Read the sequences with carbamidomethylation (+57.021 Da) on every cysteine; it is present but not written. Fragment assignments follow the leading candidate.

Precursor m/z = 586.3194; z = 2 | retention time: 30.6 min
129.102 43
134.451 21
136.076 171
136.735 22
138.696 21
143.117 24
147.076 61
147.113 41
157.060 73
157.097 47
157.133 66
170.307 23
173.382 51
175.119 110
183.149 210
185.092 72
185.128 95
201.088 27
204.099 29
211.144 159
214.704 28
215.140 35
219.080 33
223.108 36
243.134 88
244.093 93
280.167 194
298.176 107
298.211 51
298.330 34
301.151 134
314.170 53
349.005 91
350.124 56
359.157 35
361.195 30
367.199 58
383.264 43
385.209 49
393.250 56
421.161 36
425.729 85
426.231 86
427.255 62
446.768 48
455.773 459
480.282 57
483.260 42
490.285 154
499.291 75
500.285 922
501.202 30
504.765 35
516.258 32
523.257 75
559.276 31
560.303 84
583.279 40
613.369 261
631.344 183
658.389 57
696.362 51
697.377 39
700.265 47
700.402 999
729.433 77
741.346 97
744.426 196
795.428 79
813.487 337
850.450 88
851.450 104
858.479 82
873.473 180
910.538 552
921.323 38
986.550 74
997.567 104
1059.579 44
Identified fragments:
m/z 175.12: y1 +R
m/z 500.29: y4 +PID
m/z 613.37: y5 +I
m/z 700.40: y6 +S
m/z 813.49: y7 +L
m/z 910.54: y8 +P
m/z 455.77: y8 2+
m/z 997.57: y9 +S
m/z 499.29: y9 2+
m/z 359.16: b4
m/z 559.28: b6 +LS
m/z 483.26: y4-NH3
m/z 446.77: y8-H2O 2+
m/z 490.29: y9-H2O 2+
m/z 157.06: b2-H2O
m/z 244.09: b3-H2O
m/z 147.08: a2
m/z 157.10: internal SP-CO
m/z 183.15: internal PL-CO
m/z 185.09: internal SP
m/z 211.14: internal PL
m/z 280.17: internal SPL-H2O
m/z 298.18: internal SPL
m/z 385.21: internal SSPL
Match: SSSPLSIPIDR (confident, 99%)
Error: -0.2 ppm
Bonds covered: 7 of 10
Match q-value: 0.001
Species: Ferrimicrobium acidiphilum
Stretches of unproven order: P8-D10

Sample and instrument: In terms of species, the sample is from Ferrimicrobium acidiphilum DSM 19497. Experimental condition: strain: DSM 19497; material: cells. Cleavage enzyme: trypsin. The instrument was Orbitrap Fusion, and the fragmentation method was HCD.